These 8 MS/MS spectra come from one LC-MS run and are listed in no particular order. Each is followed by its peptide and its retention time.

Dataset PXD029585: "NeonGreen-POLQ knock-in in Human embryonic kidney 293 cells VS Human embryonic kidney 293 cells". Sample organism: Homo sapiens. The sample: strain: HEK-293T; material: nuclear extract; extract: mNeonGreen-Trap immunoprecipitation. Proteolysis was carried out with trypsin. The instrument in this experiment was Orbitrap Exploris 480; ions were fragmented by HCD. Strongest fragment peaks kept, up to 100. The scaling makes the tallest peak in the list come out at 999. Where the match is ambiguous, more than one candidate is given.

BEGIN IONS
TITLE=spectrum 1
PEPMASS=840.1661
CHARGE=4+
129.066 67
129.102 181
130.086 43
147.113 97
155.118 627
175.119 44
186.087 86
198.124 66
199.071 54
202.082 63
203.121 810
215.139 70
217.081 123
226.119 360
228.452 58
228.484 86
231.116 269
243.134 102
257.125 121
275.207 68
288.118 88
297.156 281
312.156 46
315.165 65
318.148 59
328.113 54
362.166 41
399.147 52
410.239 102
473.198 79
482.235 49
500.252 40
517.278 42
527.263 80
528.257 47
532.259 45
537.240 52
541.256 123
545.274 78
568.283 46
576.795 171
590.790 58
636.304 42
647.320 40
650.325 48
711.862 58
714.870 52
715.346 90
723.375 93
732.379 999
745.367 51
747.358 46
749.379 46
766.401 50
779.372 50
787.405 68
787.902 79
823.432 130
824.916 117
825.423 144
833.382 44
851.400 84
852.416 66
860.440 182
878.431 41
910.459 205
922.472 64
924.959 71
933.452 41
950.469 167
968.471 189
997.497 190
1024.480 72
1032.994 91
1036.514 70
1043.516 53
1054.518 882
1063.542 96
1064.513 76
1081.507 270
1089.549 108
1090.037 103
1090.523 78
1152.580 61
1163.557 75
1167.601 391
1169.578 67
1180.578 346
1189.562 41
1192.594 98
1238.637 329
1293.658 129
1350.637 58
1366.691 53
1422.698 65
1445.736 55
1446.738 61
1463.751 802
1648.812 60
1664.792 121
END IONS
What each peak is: 147.113 is y1+ | 275.207 is y2+ | 766.401 is y7+ | 823.432 is y8+ | 997.497 is y10+ | 1054.518 is y11+ | 1167.601 is y12+ | 1238.637 is y13+ | 1366.691 is y14+ | 1463.751 is y15+ | 732.379 is y15++ | 1648.812 is y17+ | 824.916 is y17++ | 860.440 is y18++ | 924.959 is y19++ | 968.471 is y20++ | 1032.994 is y21++ | 1089.549 is y22++ | 231.116 is b2+ | 318.148 is b3+ | 545.274 is b5+ | 1024.480 is b9+ | 1081.507 is b10+ | 541.256 is b10++ | 1180.578 is b11+ | 590.790 is b11++ | 1293.658 is b12+ | 1422.698 is b13+ | 711.862 is b13++ | 1152.580 is b22++ | 129.102 is y1-H2O+ | 130.086 is y1-NH3+ | 749.379 is y7-NH3+ | 1036.514 is y11-H2O+ | 1445.736 is y15-H2O+ | 1446.738 is y15-NH3+ | 723.375 is y15-H2O++ | 787.405 is y16-H2O++ | 787.902 is y16-NH3++ | 527.263 is b5-H2O+ | 532.259 is b10-H2O++ | 1163.557 is b11-NH3+ | 203.121 is a2+ | 517.278 is a5+ | 129.066 is int AG | 186.087 is int GQ | 198.124 is int QP-CO | 199.071 is int ES-H2O | 202.082 is int SN | 215.139 is int LE-CO | 217.081 is int ES | 226.119 is int QP | 243.134 is int LE | 257.125 is int AGQ | 288.118 is int SEA | 297.156 is int PQA | 315.165 is int SNL | 410.239 is int PQAL | 825.423 is y17++ 13C
Candidate sequences:
- VMSNLVEHNGVLESEAGQPQALGSSGTCSSLKK (0.99)
RT: 53.6 min

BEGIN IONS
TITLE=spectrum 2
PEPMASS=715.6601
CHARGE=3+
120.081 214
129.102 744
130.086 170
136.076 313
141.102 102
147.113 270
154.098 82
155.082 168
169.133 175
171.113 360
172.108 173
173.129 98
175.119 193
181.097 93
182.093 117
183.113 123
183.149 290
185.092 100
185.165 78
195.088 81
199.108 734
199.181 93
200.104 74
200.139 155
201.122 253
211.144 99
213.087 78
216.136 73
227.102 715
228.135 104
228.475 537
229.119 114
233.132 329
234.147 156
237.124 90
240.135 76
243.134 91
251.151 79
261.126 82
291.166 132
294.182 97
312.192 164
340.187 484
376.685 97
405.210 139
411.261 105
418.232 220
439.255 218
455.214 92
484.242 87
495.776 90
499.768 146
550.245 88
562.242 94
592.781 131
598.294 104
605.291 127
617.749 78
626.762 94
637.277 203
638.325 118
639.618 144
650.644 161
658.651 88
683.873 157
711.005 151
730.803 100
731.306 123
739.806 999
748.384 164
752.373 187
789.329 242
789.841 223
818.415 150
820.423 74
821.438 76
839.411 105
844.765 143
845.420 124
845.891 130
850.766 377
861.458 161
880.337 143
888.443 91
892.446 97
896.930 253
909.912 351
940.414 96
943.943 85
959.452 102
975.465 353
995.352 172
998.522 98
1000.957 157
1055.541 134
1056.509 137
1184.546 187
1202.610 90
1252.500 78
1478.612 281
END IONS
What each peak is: 147.113 is y1+ | 234.147 is y2+ | 405.210 is y4+ | 605.291 is y6+ | 880.337 is y9+ | 562.242 is y11++ | 1252.500 is y12+ | 626.762 is y12++ | 1478.612 is y14+ | 739.806 is y14++ | 789.329 is y15++ | 845.891 is y16++ | 229.119 is b2+ | 455.214 is b4+ | 129.102 is y1-H2O+ | 130.086 is y1-NH3+ | 216.136 is y2-H2O+ | 617.749 is y12-H2O++ | 730.803 is y14-H2O++ | 731.306 is y14-NH3++ | 201.122 is a2+ | 340.187 is int PEI | 439.255 is int PEIV | 484.242 is int PEEK
Candidate sequences:
- LDPEIVPEEKDCGDAEGNSK (0.99)
RT: 46.4 min

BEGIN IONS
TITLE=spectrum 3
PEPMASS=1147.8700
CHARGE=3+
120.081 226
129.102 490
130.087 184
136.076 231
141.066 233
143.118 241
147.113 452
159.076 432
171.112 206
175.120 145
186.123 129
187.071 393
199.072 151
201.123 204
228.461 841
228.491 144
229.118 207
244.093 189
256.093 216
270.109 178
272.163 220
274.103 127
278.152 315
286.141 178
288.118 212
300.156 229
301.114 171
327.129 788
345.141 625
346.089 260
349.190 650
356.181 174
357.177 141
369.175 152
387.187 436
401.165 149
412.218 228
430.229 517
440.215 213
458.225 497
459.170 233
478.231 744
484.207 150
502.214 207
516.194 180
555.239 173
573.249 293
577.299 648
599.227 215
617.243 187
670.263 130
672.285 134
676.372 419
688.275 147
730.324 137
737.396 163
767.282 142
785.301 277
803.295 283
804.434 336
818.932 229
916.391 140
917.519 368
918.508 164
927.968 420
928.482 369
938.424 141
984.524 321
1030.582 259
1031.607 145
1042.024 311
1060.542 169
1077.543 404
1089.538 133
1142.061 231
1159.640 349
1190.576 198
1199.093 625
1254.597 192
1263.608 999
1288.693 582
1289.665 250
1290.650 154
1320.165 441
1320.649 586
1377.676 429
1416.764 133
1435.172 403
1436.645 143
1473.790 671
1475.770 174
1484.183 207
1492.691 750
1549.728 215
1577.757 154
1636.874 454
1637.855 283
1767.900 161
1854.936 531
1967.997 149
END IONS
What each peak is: 147.113 is y1+ | 278.152 is y2+ | 349.190 is y3+ | 478.231 is y4+ | 577.299 is y5+ | 676.372 is y6+ | 804.434 is y7+ | 917.519 is y8+ | 1030.582 is y9+ | 1159.640 is y10+ | 1288.693 is y11+ | 1416.764 is y12+ | 1473.790 is y13+ | 737.396 is y13++ | 1636.874 is y14+ | 818.932 is y14++ | 1767.900 is y15+ | 1854.936 is y16+ | 927.968 is y16++ | 1967.997 is y17+ | 984.524 is y17++ | 1042.024 is y18++ | 1077.543 is y19++ | 1142.061 is y20++ | 1199.093 is y21++ | 1263.608 is y22++ | 1320.165 is y23++ | 1377.676 is y24++ | 1435.172 is y25++ | 1492.691 is y26++ | 1577.757 is y28++ | 187.071 is b2+ | 288.118 is b3+ | 345.141 is b4+ | 458.225 is b5+ | 573.249 is b6+ | 688.275 is b7+ | 803.295 is b8+ | 916.391 is b9+ | 129.102 is y1-H2O+ | 130.087 is y1-NH3+ | 1190.576 is y21-NH3++ | 1254.597 is y22-H2O++ | 1484.183 is y26-NH3++ | 270.109 is b3-H2O+ | 327.129 is b4-H2O+ | 440.215 is b5-H2O+ | 555.239 is b6-H2O+ | 670.263 is b7-H2O+ | 785.301 is b8-H2O+ | 159.076 is a2+ | 430.229 is a5+ | 143.118 is int GL-CO | 171.112 is int GL | 186.123 is int GK | 201.123 is int IS | 229.118 is int LD | 244.093 is int EN | 256.093 is int DTG-H2O | 272.163 is int TGL | 274.103 is int DTG | 286.141 is int GLD | 300.156 is int ADI | 346.089 is int DDD | 357.177 is int IEN | 369.175 is int KEE-H2O | 387.187 is int KEE | 401.165 is int GLDD | 459.170 is int LDDD | 136.076 is imm(Y)
Candidate sequences:
- ADTGLDDDIENEADISMYGKEELLQVVEAMK (0.99)
RT: 101.1 min

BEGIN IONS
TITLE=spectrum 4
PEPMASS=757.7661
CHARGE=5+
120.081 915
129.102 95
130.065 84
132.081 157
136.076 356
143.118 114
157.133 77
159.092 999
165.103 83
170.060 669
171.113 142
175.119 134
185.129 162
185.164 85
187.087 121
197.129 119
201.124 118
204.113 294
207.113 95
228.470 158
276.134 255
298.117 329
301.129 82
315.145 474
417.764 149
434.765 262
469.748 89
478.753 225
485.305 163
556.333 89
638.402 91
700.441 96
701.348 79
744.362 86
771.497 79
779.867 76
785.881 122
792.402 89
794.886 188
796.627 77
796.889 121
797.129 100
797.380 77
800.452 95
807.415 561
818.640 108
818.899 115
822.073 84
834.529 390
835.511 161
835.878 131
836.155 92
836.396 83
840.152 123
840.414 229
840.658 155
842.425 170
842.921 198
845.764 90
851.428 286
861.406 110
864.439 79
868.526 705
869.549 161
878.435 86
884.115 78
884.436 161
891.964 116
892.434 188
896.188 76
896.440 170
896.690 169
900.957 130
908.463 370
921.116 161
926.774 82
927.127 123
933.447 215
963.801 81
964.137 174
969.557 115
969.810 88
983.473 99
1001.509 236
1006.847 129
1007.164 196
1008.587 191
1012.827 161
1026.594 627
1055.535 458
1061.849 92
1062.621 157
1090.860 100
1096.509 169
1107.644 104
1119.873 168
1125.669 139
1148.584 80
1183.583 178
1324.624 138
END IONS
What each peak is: 175.119 is y1+ | 556.333 is y4+ | 478.753 is y7++ | 744.362 is y12++ | 794.886 is y13++ | 851.428 is y14++ | 900.957 is y15++ | 822.073 is y20+++ | 845.764 is y21+++ | 884.115 is y22+++ | 926.774 is y23+++ | 969.810 is y24+++ | 1012.827 is y25+++ | 1061.849 is y26+++ | 1090.860 is y27+++ | 1119.873 is y28+++ | 315.145 is b2+ | 469.748 is y7-H2O++ | 785.881 is y13-H2O++ | 842.425 is y14-H2O++ | 842.921 is y14-NH3++ | 891.964 is y15-H2O++ | 892.434 is y15-NH3++ | 298.117 is b2-NH3+ | 120.081 is imm(F) | 159.092 is imm(W)
Candidate sequences:
- WQISSFEEQDAHELFHVITSSLEDERDRQPR (0.99)
Likely also present: AVIGMTAGATGAFVGTPAEVALIR, charge 3, m/z 758.42; its peaks: 171.113 is b2+ | 700.441 is y6+ | 868.526 is y8+ | 1001.509 is b12+ | 1026.594 is y10+ | 1125.669 is y11+ | 1148.584 is b13+
RT: 85.4 min

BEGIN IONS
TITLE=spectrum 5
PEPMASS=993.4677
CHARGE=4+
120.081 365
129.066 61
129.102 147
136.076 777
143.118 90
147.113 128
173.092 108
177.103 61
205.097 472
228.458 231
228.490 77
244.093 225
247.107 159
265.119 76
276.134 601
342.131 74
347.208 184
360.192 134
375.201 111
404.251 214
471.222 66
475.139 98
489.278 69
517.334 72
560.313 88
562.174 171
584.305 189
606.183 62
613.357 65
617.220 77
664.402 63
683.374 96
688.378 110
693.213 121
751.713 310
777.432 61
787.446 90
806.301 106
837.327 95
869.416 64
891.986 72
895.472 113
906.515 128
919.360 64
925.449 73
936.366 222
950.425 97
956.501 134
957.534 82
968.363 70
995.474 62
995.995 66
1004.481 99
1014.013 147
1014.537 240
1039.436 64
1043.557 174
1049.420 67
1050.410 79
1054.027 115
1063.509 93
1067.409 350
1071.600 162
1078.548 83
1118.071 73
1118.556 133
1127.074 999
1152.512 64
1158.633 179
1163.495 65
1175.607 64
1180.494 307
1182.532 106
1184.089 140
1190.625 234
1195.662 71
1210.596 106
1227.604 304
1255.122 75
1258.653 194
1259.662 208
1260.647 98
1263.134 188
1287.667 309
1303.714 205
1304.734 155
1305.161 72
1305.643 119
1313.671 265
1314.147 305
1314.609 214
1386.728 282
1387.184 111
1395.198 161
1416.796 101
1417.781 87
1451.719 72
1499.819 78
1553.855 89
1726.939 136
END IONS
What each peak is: 147.113 is y1+ | 404.251 is y4+ | 517.334 is y5+ | 664.402 is y6+ | 1043.557 is y9+ | 1190.625 is y10+ | 1303.714 is y11+ | 1416.796 is y12+ | 1553.855 is y13+ | 777.432 is y13++ | 891.986 is y15++ | 956.501 is y16++ | 1014.013 is y17++ | 1078.548 is y18++ | 1127.074 is y19++ | 751.713 is y19+++ | 1184.089 is y20++ | 1227.604 is y21++ | 1263.134 is y22++ | 1451.719 is y25++ | 205.097 is b2+ | 276.134 is b3+ | 375.201 is b4+ | 129.102 is y1-H2O+ | 1118.071 is y19-H2O++ | 1118.556 is y19-NH3++ | 177.103 is a2+ | 347.208 is a4+ | 129.066 is int GA | 173.092 is int TA | 247.107 is int YT-H2O | 265.119 is int YT | 342.131 is int PED | 120.081 is imm(F) | 136.076 is imm(Y)
Candidate sequences:
- FGAVSCNVCGMLYTASNPEDETQHLLFHNQFISAVK (0.99)
RT: 90.8 min

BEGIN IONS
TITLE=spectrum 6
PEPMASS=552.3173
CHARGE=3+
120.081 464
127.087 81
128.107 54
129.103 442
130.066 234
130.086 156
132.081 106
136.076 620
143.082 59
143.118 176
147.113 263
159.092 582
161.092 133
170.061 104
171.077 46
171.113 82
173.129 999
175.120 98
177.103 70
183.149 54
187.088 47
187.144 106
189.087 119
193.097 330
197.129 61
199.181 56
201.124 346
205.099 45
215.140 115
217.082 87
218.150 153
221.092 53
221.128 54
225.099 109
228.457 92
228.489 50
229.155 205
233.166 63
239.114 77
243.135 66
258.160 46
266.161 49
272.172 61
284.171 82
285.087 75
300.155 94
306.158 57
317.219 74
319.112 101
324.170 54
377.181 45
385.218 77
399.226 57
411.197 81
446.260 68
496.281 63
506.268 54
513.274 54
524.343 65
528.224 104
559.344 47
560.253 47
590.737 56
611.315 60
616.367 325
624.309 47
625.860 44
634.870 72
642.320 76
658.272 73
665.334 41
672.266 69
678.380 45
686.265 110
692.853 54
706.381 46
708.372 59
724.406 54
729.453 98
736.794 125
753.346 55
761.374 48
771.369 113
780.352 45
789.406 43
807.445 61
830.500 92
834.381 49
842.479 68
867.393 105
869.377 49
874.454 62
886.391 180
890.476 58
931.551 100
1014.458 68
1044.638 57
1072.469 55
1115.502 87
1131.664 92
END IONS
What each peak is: 147.113 is y1+ | 218.150 is y2+ | 317.219 is y3+ | 446.260 is y4+ | 559.344 is y5+ | 616.367 is y6+ | 729.453 is y7+ | 830.500 is y8+ | 931.551 is y9+ | 1044.638 is y10+ | 1131.664 is y11+ | 634.870 is y12++ | 678.380 is y13++ | 201.124 is b2+ | 611.315 is b6+ | 306.158 is b6++ | 724.406 is b7+ | 129.103 is y1-H2O+ | 130.086 is y1-NH3+ | 625.860 is y12-H2O++ | 506.268 is b5-H2O+ | 807.445 is b8-H2O+ | 173.129 is a2+ | 300.155 is int GLE | 324.170 is int VSH | 399.226 is int GLEV | 411.197 is int VSHS
Candidate sequences:
- TVVSHSLTTLGLEVAK (0.99)
Likely also present: GYGFITFSDSECAKK, charge 3, m/z 551.59; its peaks: 221.092 is b2+ | 665.334 is y6+ | 780.352 is y7+ | 867.393 is y8+ | 1014.458 is y9+ | 1115.502 is y10+
RT: 57.7 min

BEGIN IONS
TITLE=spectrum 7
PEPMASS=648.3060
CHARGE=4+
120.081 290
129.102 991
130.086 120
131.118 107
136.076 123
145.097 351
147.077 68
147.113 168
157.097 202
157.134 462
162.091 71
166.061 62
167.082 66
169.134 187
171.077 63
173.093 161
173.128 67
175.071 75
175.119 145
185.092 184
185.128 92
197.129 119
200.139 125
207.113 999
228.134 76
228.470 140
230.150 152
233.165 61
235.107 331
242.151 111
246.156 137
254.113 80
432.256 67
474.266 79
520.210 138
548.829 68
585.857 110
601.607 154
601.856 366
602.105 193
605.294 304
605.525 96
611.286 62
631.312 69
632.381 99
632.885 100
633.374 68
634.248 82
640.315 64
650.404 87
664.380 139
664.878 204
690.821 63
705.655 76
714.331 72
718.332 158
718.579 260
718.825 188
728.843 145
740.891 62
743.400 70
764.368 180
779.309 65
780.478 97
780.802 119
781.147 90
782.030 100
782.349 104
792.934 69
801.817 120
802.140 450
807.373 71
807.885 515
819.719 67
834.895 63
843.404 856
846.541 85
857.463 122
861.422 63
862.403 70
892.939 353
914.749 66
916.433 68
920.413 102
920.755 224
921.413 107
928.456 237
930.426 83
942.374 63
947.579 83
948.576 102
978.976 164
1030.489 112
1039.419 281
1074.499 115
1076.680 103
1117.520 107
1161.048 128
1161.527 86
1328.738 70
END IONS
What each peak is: 175.119 is y1+ | 246.156 is y2+ | 474.266 is y4+ | 843.404 is y7+ | 728.843 is y13++ | 764.368 is y14++ | 807.885 is y15++ | 892.939 is y17++ | 928.456 is y18++ | 978.976 is y19++ | 1030.489 is y20++ | 1117.520 is y22++ | 1161.048 is y23++ | 173.093 is b2+ | 634.248 is b7+ | 782.349 is b24+++ | 834.895 is y16-NH3++ | 145.097 is a2+ | 242.151 is a3+
Candidate sequences:
- TAPSSSCTAVASAASRPDSTHMVEAR (0.99)
RT: 40.3 min

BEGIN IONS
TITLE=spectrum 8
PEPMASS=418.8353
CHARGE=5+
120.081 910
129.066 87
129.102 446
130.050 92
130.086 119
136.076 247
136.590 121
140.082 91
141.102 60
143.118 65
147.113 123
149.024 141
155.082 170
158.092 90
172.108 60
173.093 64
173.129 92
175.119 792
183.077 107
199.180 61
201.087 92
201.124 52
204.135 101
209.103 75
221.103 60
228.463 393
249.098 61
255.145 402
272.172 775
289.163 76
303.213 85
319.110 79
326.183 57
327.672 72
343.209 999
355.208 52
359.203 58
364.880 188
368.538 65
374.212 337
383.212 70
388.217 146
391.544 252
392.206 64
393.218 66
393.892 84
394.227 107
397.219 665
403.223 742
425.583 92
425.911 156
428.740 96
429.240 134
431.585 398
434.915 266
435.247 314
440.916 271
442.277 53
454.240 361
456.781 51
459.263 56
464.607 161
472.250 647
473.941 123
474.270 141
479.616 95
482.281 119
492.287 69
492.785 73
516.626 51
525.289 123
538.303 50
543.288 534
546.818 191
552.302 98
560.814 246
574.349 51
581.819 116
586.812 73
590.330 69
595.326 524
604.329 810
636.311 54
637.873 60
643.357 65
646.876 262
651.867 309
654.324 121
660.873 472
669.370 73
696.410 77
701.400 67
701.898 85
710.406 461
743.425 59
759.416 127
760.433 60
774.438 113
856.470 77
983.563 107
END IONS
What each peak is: 175.119 is y1+ | 272.172 is y2+ | 136.590 is y2++ | 343.209 is y3+ | 172.108 is y3++ | 472.250 is y4+ | 543.288 is y5+ | 393.218 is y18^5 | 983.563 is b9+ | 492.287 is b9++ | 560.814 is b10++ | 374.212 is b10+++ | 604.329 is b11++ | 403.223 is b11+++ | 660.873 is b12++ | 440.916 is b12+++ | 710.406 is b13++ | 473.941 is b13+++ | 774.438 is b14++ | 516.626 is b14+++ | 158.092 is y1-NH3+ | 255.145 is y2-NH3+ | 326.183 is y3-NH3+ | 454.240 is y4-H2O+ | 654.324 is y6-NH3+ | 552.302 is b10-NH3++ | 595.326 is b11-H2O++ | 651.867 is b12-H2O++ | 701.400 is b13-H2O++ | 701.898 is b13-NH3++ | 173.093 is int AE-CO | 173.129 is int LS-CO | 183.077 is int AE-H2O | 201.087 is int AE | 201.124 is int LS | 209.103 is int AH | 492.785 is b9++ 13C
Candidate sequences:
- KDRLALSQAHSLVQAEAPR (0.99)
RT: 40.0 min